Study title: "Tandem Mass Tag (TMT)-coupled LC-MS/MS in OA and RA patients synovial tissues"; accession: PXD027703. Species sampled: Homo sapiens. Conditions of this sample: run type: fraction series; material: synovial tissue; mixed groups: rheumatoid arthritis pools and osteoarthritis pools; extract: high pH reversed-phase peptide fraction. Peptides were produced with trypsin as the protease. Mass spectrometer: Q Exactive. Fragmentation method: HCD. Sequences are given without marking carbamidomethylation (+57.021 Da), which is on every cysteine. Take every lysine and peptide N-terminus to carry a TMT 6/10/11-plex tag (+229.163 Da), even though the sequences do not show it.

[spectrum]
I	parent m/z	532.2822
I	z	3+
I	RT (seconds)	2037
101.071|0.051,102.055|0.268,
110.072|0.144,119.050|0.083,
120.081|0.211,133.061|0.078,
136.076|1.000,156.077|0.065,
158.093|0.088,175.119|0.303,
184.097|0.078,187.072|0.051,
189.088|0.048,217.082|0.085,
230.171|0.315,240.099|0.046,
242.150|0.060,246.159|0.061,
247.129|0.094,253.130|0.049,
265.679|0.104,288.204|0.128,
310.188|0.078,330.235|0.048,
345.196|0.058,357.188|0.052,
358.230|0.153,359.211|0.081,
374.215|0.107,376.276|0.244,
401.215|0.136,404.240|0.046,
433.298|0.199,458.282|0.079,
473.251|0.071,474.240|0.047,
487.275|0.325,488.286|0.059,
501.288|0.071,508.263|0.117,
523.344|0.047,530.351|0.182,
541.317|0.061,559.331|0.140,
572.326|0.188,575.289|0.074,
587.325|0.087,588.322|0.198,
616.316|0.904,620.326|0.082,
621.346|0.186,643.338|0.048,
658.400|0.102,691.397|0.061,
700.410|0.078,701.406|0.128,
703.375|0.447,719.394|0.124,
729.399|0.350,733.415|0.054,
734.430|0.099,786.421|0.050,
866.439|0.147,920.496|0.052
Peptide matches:
1. QEELYSELQAR [99%]
PTMs: only the fixed ones
Monoisotopic mass: 1593.8201 Da
Mass error: +2.9 ppm
Matched intensity: 55%
Bonds covered: 8 of 10
Species: Homo sapiens
Order not shown by the fragments: S6-L8
Peak assignments: [(136.076, "imm. Y"), (616.316, "b3"), (703.375, "y6"), (729.399, "b4"), (487.275, "b2"), (230.171, "cleaved tag"), (175.119, "y1"), (102.055, "imm. E"), (588.322, "a3"), (358.230, "b1"), (866.439, "y7"), (701.406, "a4"), (374.215, "y3"), (158.093, "y1-NH3"), (217.082, "internal SE"), (246.159, "y2"), (242.150, "internal LQ"), (357.188, "y3-NH3"), (101.071, "imm. Q"), (330.235, "a1"), (189.088, "internal SE-CO")]